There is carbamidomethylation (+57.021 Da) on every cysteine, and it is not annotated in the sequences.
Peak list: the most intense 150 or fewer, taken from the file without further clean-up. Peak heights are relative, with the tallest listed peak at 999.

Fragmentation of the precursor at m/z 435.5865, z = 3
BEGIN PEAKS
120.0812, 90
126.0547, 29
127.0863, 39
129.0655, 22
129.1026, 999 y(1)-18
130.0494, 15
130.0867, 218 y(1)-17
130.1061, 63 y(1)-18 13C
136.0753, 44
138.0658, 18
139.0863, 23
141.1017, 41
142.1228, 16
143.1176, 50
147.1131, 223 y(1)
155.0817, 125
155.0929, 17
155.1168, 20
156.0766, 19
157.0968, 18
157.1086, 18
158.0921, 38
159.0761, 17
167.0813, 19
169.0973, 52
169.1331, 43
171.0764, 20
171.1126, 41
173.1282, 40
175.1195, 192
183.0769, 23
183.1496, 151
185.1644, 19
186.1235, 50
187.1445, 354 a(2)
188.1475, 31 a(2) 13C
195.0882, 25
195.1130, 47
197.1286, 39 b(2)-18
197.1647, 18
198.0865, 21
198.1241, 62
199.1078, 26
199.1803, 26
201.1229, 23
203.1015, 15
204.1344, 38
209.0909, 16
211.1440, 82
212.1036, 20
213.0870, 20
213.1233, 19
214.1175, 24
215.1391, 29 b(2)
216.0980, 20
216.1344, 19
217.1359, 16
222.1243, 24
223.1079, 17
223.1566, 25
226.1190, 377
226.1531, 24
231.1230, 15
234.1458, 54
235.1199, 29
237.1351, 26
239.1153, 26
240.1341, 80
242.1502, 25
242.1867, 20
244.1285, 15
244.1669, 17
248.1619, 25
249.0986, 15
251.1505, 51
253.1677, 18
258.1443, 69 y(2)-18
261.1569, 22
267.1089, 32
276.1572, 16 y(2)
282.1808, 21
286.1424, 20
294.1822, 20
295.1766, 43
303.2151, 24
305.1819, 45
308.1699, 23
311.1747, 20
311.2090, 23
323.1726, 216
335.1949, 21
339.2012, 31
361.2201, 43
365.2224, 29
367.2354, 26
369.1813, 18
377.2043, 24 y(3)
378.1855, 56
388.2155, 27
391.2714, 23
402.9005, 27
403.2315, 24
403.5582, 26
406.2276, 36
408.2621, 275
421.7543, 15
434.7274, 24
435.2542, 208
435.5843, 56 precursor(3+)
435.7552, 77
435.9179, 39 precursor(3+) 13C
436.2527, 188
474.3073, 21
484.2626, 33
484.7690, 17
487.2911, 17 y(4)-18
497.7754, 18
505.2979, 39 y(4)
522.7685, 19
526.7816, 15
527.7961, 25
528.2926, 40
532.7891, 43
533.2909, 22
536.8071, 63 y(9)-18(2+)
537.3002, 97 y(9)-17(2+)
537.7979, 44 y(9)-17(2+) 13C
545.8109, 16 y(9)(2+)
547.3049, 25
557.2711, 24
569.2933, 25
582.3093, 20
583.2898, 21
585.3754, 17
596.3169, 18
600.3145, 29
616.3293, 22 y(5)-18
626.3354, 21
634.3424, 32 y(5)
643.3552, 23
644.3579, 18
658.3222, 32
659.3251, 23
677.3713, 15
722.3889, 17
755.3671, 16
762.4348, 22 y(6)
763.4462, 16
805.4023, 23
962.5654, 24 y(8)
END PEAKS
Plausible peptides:
* TIQSLKEKTEK - 99%
Organism: Homo sapiens
Order not fixed by the main ion series: T1-I2, S4-L5

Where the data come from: The sample derives from Homo sapiens. The study sought proteins binding plasminogen activator inhibitor-1 (PAI-1, SERPINE1) in human pancreatic ductal adenocarcinoma cells. Flag-tagged PAI-1 was immunoprecipitated from Panc-1 cells, separated by gel with silver staining, and analysed by LC-MS/MS; EGFR emerged as a candidate binding partner. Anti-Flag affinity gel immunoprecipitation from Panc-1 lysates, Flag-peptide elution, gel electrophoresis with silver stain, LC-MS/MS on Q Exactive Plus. Recorded for this sample: strain: Panc-1; material: pancreatic ductal adenocarcinoma cells; treatment: pull-down with bait Flag-PAI-1; extract: anti-Flag immunoprecipitate. Peptides were generated by digestion with trypsin. Spectra were recorded on Q Exactive Plus using HCD fragmentation.